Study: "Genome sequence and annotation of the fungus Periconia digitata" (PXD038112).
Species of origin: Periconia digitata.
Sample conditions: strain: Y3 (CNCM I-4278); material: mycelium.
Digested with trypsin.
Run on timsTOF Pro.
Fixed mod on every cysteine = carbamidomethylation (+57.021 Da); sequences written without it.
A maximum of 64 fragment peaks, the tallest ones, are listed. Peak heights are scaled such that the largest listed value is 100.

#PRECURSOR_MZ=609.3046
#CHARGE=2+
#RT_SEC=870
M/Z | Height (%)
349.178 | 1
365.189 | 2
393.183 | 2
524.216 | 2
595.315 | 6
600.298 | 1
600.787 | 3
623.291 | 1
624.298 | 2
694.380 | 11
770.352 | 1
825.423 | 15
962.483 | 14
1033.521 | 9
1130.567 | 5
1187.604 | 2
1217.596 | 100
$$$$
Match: SPAHMVFVSSR
Match probability: 99%
Modified residues: none
Formula: C53H84N16O15S
Monoisotopic mass: 1216.6023 Da
Error: -6.3 ppm
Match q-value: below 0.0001
Organism: Periconia digitata
Fragment ions: y3 = 349.178; y5 = 595.315; y6 = 694.380; y7 = 825.423; y8 = 962.483; y9 = 1033.521; y10 = 1130.567; b4 = 393.183; b5 = 524.216; b6 = 623.291; b7 = 770.352; a4 = 365.189; precursor-18^2+ = 600.298; precursor-17^2+ = 600.787; precursor = 1217.596